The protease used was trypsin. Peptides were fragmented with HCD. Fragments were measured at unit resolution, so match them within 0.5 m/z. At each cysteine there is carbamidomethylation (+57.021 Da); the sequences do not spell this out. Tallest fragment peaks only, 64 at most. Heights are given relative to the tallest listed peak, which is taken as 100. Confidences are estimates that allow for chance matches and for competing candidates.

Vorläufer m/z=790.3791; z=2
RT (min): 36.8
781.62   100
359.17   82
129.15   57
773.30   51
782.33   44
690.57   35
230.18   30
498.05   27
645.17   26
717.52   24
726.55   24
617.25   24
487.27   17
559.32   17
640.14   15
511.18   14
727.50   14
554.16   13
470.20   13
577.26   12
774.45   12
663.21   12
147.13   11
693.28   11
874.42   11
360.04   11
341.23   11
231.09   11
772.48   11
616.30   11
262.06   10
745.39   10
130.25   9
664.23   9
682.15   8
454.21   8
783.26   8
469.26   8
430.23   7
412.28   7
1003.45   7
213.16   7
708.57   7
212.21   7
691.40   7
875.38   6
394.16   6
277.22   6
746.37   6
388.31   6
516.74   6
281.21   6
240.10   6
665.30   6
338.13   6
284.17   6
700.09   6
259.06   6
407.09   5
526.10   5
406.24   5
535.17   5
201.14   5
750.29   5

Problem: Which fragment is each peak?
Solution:
y1-H2O	129.15
y1	147.13
b2	201.14
y2	262.06
b3-H2O	284.17
y3-H2O	341.23
y3	359.17
y3 13C	360.04
b4-H2O	412.28
b4	430.23
y4-H2O	469.26
y4-NH3	470.20
y4	487.27
b5-H2O	559.32
b5	577.26
y5	616.30
y11^2+	690.57
y6	745.39
prec-H2O^2+	781.62
prec-NH3^2+	782.33
y7	874.42
y7 13C	875.38
y8	1003.45

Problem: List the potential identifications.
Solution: EATKFEEEEKPDK (prob. 99%)